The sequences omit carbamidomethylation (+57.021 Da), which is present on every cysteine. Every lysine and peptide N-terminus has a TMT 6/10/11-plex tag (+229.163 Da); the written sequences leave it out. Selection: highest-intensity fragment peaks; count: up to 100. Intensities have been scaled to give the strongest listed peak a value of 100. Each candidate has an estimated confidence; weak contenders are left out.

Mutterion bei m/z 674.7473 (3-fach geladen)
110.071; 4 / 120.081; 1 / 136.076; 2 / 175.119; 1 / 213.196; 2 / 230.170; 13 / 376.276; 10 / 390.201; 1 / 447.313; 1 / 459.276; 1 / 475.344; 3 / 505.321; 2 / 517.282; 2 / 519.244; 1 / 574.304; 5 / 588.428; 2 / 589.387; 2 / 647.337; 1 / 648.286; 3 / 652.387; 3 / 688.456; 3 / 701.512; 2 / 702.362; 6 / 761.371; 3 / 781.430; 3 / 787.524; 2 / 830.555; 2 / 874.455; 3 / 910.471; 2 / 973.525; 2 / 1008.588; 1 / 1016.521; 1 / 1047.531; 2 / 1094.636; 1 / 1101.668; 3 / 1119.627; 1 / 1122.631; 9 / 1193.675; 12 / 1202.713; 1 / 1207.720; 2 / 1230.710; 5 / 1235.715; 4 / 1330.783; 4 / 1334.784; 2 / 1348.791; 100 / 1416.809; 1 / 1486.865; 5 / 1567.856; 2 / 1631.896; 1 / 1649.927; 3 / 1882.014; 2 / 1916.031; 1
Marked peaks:
* 376.276 = y1
* 475.344 = y2
* 589.387 = y3
* 688.456 = y4
* 787.524 = y5
* 1008.588 = b5
* 1122.631 = b6
* 1235.715 = b7
* 1334.784 = b8
* 1094.636 = a6
* 1207.720 = a7
* 136.076 = immonium Y
* 230.170 = intact tag
Leading candidate: KGSYNNIVVNVK
Conf.: firm
Next best: none
Mods: only the fixed ones
Elemental formula: C83[13C]12H159N20[15N]3O24
Calculated monoisotopic mass: 2021.2242 Da
Matched intensity: 22%
Backbone bonds with an ion: 7 of 11
Protein: Laminin subunit alpha-2 (LAMA2, P24043)
Position in protein: 2164-2175

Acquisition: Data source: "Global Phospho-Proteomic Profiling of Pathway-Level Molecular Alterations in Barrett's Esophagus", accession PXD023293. Taxon: Homo sapiens. Conditions of this sample: material: esophageal biopsy; multiplexed: Barrett's esophagus, paired adjacent normal and non-Barrett's control biopsies. Proteolysis: trypsin. The mass spectrometer used for acquisition was Q Exactive HF-X. The software merged each recognised isotope cluster into one peak at charge 1.